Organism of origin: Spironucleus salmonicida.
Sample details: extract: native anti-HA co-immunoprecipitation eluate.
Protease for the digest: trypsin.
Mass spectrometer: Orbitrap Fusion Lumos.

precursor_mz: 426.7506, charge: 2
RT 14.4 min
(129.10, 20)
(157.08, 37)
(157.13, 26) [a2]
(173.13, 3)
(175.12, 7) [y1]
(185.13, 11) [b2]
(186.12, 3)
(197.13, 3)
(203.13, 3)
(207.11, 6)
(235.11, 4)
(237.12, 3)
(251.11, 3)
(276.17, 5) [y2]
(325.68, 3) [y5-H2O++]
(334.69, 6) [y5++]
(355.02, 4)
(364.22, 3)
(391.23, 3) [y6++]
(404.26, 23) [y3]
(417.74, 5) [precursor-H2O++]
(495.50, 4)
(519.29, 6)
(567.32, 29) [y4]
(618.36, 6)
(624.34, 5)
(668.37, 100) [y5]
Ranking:
- ALTYKTR, probability 0.99
Monoisotopic mass: 851.4865 Da | Backbone bonds with an ion: 6 of 6 | Protein: Kinesin-like protein (SS50377_16259, V6LT35) | Residues: 97-103